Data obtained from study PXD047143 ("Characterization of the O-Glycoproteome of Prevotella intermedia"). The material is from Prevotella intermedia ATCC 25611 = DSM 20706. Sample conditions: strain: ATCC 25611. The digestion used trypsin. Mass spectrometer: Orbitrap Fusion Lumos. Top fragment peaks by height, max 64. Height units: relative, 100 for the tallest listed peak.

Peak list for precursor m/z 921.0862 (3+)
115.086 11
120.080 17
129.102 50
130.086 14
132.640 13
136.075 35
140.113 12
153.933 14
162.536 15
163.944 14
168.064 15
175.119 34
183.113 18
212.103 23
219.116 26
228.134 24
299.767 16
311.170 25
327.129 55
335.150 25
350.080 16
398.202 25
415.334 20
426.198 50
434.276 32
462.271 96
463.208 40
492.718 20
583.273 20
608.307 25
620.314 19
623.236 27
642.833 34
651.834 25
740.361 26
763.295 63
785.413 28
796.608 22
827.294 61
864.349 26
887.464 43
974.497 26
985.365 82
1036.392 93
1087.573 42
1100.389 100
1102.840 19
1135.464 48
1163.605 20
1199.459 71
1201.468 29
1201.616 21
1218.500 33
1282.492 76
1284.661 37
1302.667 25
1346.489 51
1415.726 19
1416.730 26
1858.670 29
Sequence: KYGIPNDVSLNTIM[Oxidation]VDGTGM[Oxidation]C[Carbamidomethyl]GAC[Carbamidomethyl]R
Assignment confidence: very strong
Molecular formula: C112H185N33O40S4
Bond coverage: 15 of 24
Order not fixed by the main ion series: K1-I4, P5-V8, G17-T18, G19-M20, G22-A23
Marked peaks: {"y1+": 175.119, "y2+": 335.150, "y4+": 463.208, "y5+": 623.236, "y7+": 827.294, "y9+": 985.365, "y10+": 1100.389, "y11+": 1199.459, "y12+": 1346.489, "b4+": 462.271, "b8+": 887.464, "b9+": 974.497, "b10+": 1087.573, "b11+": 1201.616, "b12+": 1302.667, "b12++": 651.834, "y7-CH4SO+": 763.295, "y8-CH4SO+": 864.349, "y10-CH4SO+": 1036.392, "y11-CH4SO+": 1135.464, "y12-CH4SO+": 1282.492, "b12-H2O+": 1284.661, "b12-H2O++": 642.833, "a4+": 434.276, "int PN": 212.103, "int LN": 228.134, "int PND": 327.129, "int PNDV": 426.198, "imm Y": 136.075}